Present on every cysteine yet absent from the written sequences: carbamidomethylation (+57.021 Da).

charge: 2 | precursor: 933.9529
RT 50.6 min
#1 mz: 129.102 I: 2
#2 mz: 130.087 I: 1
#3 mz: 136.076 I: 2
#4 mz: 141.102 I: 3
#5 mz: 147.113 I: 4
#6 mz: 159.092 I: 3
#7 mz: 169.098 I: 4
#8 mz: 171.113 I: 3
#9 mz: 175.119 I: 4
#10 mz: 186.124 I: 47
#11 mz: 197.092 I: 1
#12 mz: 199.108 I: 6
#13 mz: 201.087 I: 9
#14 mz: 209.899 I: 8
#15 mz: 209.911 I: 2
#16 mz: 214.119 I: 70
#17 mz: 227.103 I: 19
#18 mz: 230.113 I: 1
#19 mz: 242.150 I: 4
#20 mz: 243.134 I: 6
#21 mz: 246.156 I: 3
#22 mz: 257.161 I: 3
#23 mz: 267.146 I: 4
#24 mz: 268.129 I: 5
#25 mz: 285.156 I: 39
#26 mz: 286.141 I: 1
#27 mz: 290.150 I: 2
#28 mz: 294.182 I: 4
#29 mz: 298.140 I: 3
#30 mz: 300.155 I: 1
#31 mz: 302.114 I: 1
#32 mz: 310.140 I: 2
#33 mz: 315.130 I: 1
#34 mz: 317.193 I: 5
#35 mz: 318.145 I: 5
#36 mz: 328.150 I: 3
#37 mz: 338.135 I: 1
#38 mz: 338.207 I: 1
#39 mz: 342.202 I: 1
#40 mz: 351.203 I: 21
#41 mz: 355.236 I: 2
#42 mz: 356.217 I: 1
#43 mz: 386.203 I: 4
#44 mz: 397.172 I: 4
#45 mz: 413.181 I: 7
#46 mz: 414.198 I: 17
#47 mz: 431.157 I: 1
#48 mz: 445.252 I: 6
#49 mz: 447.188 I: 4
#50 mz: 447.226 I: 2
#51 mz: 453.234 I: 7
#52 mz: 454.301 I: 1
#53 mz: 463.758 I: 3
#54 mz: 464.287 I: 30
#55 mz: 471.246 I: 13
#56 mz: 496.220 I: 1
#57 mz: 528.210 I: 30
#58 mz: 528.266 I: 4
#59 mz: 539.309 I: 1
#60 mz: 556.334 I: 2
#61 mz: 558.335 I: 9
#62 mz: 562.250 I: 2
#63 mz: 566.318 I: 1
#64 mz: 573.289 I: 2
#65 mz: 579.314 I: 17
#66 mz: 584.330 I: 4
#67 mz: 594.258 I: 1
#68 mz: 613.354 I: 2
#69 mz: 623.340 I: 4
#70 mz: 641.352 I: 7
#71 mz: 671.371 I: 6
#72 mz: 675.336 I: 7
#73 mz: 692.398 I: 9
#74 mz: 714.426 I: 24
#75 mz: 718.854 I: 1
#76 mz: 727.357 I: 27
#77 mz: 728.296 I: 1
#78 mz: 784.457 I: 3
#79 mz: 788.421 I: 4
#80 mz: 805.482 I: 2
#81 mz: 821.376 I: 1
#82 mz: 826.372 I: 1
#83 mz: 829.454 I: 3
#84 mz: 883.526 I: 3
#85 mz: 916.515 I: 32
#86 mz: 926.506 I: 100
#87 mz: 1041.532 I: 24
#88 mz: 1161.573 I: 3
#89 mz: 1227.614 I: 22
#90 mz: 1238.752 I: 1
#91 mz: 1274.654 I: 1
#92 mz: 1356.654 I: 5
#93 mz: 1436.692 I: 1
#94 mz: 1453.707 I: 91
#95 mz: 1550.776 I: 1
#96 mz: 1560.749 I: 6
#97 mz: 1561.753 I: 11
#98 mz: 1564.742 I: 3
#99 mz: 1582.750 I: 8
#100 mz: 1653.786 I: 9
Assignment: NVAEPEWDPDGVLQAAR (very high)
Modifications: none | Error: +0.2 ppm | Matched intensity: 69% | Protein: Sll0860 protein (sll0860, P73586) | Position in protein: 123-139 | Organism: Synechocystis sp. | Order taken from the database: N1-V2, G11-V12
Matched peaks:
159.092,imm. W
171.113,VA internal
175.119,y1
186.124,a2
197.092,b2-NH3
199.108,EP-CO internal
201.087,AE internal
214.119,b2
227.103,EP internal
242.150,LQ internal
246.156,y2
257.161,a3
267.146,b3-H2O
268.129,b3-NH3
285.156,b3
298.140,AEP internal
300.155,VAE internal
302.114,WD internal
317.193,y3
386.203,a4
397.172,b4-NH3
413.181,PEW internal
414.198,b4
431.157,EWD internal
445.252,y4
463.758,y9 2+
528.210,PEWD internal
558.335,y5
714.426,y7
727.357,y13 2+
826.372,b7
829.454,y8
926.506,y9
1041.532,y10
1227.614,y11
1356.654,y12
1436.692,y13-NH3
1453.707,y13
1564.742,y14-H2O
1582.750,y14
1653.786,y15

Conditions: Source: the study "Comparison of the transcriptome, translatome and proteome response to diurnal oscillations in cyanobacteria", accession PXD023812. The biological source of the sample is Synechocystis sp. PCC 6803 substr. GT-I. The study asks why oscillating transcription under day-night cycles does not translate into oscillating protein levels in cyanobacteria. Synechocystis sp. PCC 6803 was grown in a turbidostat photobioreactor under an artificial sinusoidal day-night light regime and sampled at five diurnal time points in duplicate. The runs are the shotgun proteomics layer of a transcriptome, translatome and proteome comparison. Experimental condition: strain: PCC 6803 substrain GT-I; material: cells; medium: BG-11; setting: turbidostat photobioreactor, artificial day-night light regime, 7% CO2. The protease here was trypsin. Tandem mass spectra were obtained on Q Exactive HF by means of HCD fragmentation.